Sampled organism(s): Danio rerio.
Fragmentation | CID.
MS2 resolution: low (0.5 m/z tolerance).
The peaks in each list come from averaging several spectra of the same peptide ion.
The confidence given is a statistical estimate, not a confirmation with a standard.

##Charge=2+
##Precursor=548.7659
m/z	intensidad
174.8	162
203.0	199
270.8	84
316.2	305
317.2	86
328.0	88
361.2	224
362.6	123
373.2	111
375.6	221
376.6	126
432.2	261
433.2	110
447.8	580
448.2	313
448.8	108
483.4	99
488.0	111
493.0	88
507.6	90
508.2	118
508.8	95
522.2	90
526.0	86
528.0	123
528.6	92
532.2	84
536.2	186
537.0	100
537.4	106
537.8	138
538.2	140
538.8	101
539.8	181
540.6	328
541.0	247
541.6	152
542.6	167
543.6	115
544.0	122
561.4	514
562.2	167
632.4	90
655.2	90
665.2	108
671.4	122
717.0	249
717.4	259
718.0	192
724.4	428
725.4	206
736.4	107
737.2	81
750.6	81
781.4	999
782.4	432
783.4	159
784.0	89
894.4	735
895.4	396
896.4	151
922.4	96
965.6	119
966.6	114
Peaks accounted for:
361.2 y2 +WR
432.2 y3 +A
561.4 y4 +E
724.4 y5 +Y
781.4 y6 +G
894.4 y7 +L
447.8 y7²⁺
965.6 y8 +A
483.4 y8²⁺
203.0 b2 +MA
316.2 b3 +L
373.2 b4 +G
536.2 b5 +Y
665.2 b6 +E
736.4 b7 +A
922.4 b8 +W
539.8 precursor-H2O²⁺
540.6 precursor-NH3²⁺
725.4 y5 iso1
782.4 y6 iso1
895.4 y7 iso1
First choice: MALGYEAWR 0.99
Calculated mass: 1095.5172 Da
Cleavages seen: 8 of 8
Order taken from the database: none